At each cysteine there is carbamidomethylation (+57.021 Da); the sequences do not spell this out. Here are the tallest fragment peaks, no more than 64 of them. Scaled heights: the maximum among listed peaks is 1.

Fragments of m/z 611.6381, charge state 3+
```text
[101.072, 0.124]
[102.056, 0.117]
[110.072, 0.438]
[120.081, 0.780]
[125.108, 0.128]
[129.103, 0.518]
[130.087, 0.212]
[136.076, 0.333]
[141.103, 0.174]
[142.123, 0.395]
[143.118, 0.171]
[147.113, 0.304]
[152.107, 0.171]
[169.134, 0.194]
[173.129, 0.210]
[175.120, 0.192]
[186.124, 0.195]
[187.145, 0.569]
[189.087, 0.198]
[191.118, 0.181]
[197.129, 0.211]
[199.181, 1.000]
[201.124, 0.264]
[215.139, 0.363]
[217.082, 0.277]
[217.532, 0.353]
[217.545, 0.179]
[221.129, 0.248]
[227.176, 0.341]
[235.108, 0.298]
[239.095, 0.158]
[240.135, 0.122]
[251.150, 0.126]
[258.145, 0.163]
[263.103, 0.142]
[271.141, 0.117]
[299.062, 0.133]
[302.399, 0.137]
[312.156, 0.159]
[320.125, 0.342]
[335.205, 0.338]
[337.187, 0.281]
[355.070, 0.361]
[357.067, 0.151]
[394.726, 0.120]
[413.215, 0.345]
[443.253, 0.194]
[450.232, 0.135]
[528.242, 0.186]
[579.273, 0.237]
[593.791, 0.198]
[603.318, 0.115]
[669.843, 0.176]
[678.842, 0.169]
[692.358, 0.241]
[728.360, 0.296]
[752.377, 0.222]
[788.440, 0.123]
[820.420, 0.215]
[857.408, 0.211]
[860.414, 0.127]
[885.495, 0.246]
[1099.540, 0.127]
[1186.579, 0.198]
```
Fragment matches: 147.113 -> y(1) +K, 413.215 -> y(3) +HE, 528.242 -> y(4) +D, 728.360 -> y(6) +SI, 857.408 -> y(7) +E, 1099.540 -> y(8) +K[+114.0429], 1186.579 -> y(9) +S, 593.791 -> y(9) 2+, 678.842 -> y(11) 2+ +GL, 752.377 -> y(12) 2+ +F, 860.414 -> y(14) 2+ +TD, 215.139 -> b(2) +LT, 129.103 -> y(1)-H2O, 130.087 -> y(1)-NH3, 258.145 -> y(2)-H2O, 669.843 -> y(11)-H2O 2+, 197.129 -> b(2)-H2O, 312.156 -> b(3)-H2O, 187.145 -> a(2), 320.125 -> internal-DFG, 102.056 -> Imm-E, 110.072 -> Imm-H, 120.081 -> Imm-F
Proposed sequence: LTDFGLSK[+114.0429]ESIDHEK
Estimated confidence: 0.99
Competing matches: none in contention
Calculated monoisotopic mass: 1831.8952 Da
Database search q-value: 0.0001
Taxon: Homo sapiens
Order not shown by the fragments: G5-L6, S10-I11, H13-E14

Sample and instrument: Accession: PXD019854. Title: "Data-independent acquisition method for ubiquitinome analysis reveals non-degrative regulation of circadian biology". Organism: Homo sapiens. The sample: strain: U2OS; material: cells; treatment: MG132 (proteasome inhibitor); dose: 10 µM; time: 4 h; medium: DMEM with 10% fetal bovine serum; extract: diGly (K-ε-GG) antibody enrichment; fraction: pool P1. The peptides result from digestion with trypsin. Acquisition: HCD on Q Exactive.